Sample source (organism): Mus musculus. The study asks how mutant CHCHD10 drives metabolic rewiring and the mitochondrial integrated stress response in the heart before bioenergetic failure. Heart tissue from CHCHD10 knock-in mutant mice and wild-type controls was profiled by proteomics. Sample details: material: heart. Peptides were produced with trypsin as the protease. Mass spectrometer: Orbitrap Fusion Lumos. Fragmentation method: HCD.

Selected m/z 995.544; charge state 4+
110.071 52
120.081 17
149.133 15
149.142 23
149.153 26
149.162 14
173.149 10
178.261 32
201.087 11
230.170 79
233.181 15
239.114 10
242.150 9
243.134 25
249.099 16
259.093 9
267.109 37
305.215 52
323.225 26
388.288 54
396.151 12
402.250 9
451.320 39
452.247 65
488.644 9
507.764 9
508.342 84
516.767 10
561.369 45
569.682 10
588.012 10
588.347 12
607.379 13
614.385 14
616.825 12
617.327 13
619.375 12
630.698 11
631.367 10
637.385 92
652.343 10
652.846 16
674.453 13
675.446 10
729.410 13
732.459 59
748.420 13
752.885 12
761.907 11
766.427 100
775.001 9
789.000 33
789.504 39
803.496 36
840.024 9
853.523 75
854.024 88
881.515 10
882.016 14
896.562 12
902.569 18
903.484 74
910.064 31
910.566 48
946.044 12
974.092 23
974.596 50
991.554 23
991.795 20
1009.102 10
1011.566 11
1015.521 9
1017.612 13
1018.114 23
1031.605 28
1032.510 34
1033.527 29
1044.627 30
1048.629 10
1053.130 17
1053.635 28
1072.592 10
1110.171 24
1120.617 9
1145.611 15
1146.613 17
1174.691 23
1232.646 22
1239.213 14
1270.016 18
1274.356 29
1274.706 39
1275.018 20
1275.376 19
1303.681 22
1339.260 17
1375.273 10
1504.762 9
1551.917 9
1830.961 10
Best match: K(+304.21)QLEVEK(+304.21)LELQSALEEAEASLEHEEGK(+304.21) (70%); (+304.21)-KQLEVEK(+304.21)LELQSALEEAEASLEHEEGK(+304.21) (30%)
Localization is not certain.
Protein match: Myosin-6 (Myh6, Q02566)
Identified fragments, assuming the first:
imm(H)	110.07
internal EA	201.09
internal EH-CO	239.11
internal QL	242.15
internal LE	243.13
internal EH-H2O	249.10
internal EE	259.09
internal EH	267.11
intact tag	305.22
internal EHE	396.15
b4 2+	402.25
y1	451.32
y5 2+	452.25
b7 3+	488.64
y6-H2O 2+	507.76
y2	508.34
y6 2+	516.77
b2	561.37
y8 2+	616.83
y8 2+ iso1	617.33
y3-H2O	619.38
y3	637.39
y9 2+	652.34
y9 2+ iso1	652.85
b3	674.45
b7 2+	732.46
y4-H2O	748.42
y4	766.43
b8 2+	789.00
b8 2+ iso1	789.50
b4	803.50
b9 2+	853.52
b9 2+ iso1	854.02
b5	902.57
y5	903.48
b10 2+	910.06
b10 2+ iso1	910.57
b11 2+	974.09
b11 2+ iso1	974.60
b12-NH3 2+	1009.10
b12 2+	1017.61
b12 2+ iso1	1018.11
b6	1031.61
b13 2+	1053.13
b13 2+ iso1	1053.64
y7	1145.61
y7 iso1	1146.61
y8	1232.65
y9	1303.68